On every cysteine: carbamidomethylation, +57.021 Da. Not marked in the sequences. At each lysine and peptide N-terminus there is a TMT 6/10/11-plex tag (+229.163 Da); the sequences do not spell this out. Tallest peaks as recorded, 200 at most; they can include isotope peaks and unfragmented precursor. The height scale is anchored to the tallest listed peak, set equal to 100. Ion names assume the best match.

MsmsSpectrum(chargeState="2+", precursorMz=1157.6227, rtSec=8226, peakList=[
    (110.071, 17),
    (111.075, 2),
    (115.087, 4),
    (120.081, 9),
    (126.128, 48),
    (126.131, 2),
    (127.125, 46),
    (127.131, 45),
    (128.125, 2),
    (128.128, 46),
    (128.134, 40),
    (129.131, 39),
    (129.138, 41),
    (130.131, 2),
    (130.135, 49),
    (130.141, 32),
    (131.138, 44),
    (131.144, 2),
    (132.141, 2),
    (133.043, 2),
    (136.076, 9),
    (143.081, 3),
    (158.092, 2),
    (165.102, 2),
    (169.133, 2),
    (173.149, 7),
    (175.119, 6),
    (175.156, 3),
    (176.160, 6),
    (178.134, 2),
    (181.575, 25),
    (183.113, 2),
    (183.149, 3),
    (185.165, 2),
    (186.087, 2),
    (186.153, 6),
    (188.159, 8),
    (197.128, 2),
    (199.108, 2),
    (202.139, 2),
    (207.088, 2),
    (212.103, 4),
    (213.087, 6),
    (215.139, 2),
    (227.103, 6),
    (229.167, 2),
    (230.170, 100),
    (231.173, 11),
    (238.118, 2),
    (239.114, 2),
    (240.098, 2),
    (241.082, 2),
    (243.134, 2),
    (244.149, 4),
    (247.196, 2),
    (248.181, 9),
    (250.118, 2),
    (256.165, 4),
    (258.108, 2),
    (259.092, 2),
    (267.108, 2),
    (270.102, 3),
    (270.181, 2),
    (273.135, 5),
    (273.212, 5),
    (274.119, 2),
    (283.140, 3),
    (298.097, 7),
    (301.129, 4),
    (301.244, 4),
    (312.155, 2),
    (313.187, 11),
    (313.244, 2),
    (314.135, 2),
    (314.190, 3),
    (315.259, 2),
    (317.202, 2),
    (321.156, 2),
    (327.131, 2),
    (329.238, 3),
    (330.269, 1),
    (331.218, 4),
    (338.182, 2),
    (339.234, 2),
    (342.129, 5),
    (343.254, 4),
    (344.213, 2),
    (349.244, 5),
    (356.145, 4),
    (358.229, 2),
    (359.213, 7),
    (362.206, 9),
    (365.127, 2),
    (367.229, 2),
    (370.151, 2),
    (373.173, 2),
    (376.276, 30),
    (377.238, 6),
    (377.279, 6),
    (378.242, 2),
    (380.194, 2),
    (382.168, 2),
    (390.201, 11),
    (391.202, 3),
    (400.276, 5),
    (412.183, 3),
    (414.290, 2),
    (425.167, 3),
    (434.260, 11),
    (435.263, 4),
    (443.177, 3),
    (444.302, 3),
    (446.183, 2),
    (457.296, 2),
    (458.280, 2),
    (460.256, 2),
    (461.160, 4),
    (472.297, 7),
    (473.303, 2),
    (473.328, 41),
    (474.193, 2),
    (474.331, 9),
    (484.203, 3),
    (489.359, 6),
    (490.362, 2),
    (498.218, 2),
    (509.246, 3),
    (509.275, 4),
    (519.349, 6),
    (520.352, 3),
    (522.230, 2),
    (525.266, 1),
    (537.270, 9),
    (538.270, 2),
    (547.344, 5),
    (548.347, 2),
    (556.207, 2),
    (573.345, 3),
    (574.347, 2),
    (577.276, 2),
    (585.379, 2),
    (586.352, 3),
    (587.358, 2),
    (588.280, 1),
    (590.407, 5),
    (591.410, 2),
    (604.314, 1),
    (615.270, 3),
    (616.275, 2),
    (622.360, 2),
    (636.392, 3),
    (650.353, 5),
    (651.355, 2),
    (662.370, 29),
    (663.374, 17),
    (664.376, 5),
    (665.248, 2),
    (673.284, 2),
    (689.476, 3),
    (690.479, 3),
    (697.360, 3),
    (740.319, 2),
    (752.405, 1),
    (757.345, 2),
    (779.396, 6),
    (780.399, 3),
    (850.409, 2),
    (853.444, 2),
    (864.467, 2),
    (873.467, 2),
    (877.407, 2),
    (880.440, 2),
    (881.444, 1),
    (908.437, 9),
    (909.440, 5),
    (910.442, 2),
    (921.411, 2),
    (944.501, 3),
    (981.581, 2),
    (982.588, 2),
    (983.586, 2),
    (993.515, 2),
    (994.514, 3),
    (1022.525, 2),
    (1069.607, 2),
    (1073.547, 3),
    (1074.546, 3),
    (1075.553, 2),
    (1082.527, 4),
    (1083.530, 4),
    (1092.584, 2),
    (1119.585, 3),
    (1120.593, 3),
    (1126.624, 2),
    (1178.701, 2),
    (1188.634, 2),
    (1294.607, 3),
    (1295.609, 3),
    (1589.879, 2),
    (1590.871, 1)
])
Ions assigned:
376.276 → y1 +K
489.359 → y2 +L
590.407 → y3 +T
689.476 → y4 +V
981.581 → y6 +YE
377.238 → b1 +F
434.260 → b2 +G
547.344 → b3 +I
662.370 → b4 +D
873.467 → b6 +PN
944.501 → b7 +A
1073.547 → b8 +E
349.244 → a1
519.349 → a3
283.140 → int PNA
327.131 → int DPN
412.183 → int PNAE
525.266 → int PNAEL
120.081 → imm F
136.076 → imm Y
230.170 → intact tag
126.128 → reporter
126.131 → reporter
127.125 → reporter
127.131 → reporter
128.125 → reporter
128.128 → reporter
128.134 → reporter
129.131 → reporter
129.138 → reporter
130.131 → reporter
130.135 → reporter
130.141 → reporter
131.138 → reporter
131.144 → reporter
132.141 → reporter isotope
231.173 → intact tag isotope
377.279 → y1 isotope
378.242 → b1 isotope
435.263 → b2 isotope
490.362 → y2 isotope
520.352 → a3 isotope
548.347 → b3 isotope
591.410 → y3 isotope
663.374 → b4 isotope
664.376 → b4 2nd isotope
690.479 → y4 isotope
982.588 → y6 isotope
983.586 → y6 2nd isotope
1074.546 → b8 isotope
1075.553 → b8 2nd isotope
Best candidate: FGIDPNAELM(ox)YEVTLK
Chance of being right: 0.99
Formula: C100[13C]8H170N20[15N]2O31S; Monoisotopic mass: 2313.2332 Da; Explained intensity: 58%; Bonds covered: 12 of 15; Source protein: Peptidyl-prolyl cis-trans isomerase FKBP5 (Fkbp5, Q64378); Position in protein: 233-248; Residues the ladder does not order: P5-N6, L9-M10, Y11-E12

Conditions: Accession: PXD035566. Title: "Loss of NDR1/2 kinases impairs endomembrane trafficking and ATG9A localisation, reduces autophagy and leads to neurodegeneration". Sample: Mus musculus. Experimental condition: strain: C57BL/6J background; material: hippocampus; time: postnatal day 20; extract: total proteome (phospho-enrichment flow-through), high-pH reversed-phase fraction; tmt mix: 5 control and 5 Ndr1/2 double knockout hippocampi; fraction: high-pH fraction 4. Proteins were proteolysed with trypsin. Data were collected with HCD fragmentation on Orbitrap Eclipse.